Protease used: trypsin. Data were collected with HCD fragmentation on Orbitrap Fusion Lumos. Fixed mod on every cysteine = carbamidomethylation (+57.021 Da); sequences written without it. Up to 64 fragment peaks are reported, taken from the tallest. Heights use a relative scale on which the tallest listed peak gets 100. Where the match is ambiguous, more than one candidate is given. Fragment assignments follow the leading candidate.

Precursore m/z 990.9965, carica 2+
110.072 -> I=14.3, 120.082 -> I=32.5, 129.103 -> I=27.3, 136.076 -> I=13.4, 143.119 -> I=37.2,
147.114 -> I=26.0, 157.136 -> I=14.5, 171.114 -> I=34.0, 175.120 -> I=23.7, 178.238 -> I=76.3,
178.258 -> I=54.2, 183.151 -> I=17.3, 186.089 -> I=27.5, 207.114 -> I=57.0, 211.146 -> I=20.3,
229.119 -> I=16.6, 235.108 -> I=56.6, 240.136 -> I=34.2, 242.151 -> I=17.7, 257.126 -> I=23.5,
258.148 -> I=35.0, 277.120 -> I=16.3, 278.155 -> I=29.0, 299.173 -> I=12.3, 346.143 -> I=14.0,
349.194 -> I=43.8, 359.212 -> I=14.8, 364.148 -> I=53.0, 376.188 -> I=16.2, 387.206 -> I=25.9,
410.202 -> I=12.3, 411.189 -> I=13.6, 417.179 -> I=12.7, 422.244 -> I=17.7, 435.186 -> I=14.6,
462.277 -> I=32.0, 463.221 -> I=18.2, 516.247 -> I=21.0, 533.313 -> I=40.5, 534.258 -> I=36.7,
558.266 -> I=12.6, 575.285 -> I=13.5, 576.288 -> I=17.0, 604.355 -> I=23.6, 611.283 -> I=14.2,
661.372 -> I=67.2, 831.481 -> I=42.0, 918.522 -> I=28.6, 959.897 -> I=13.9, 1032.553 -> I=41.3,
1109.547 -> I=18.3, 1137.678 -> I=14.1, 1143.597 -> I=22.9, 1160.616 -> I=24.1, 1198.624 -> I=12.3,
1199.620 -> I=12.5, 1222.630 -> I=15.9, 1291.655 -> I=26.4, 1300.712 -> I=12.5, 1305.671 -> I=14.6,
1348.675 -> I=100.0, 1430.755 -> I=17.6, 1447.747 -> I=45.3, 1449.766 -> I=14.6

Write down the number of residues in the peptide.
Peptide length = 20 residues.

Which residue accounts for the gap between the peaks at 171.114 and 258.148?
They sit 87.034 apart, and that matches serine (S) (residue mass 87.032).

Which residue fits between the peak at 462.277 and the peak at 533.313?
The match is alanine (A): gap 71.036, residue mass 71.037.

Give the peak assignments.
- y1+ +K, 147.114
- y2+ +M, 278.155
- y3+ +A, 349.194
- y4+ +L, 462.277
- y5+ +A, 533.313
- y6+ +A, 604.355
- y7+ +G, 661.372
- y9+ +GL, 831.481
- y10+ +S, 918.522
- y11+ +N, 1032.553
- y12+ +Q, 1160.616
- y13+ +M, 1291.655
- y14+ +G, 1348.675
- y15+ +V, 1447.747
- b2+ +AV, 171.114
- b3+ +S, 258.148
- b5+ +FE, 534.258
- y1-H2O+, 129.103
- y12-NH3+, 1143.597
- b3-H2O+, 240.136
- b4-H2O+, 387.206
- b5-H2O+, 516.247
- a2+, 143.119
- internal-SF-CO, 207.114
- internal-EV, 229.119
- internal-SF, 235.108
- internal-LGA, 242.151
- internal-FE, 277.120
- internal-GLGA, 299.173
- internal-FEV, 376.188
- internal-VSFE, 463.221
- imm F, 120.082

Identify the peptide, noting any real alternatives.
AVSFEVGMQNSGLGAALAMK - 0.99

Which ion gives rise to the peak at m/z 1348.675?
The signal at m/z 1348.675 is annotated y14+: the last 14 residues (GMQNSGLGAALAMK), charge 1+.

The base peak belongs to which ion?
The m/z 1348.675 peak is y14+, meaning the last 14 residues (GMQNSGLGAALAMK), charge 1+.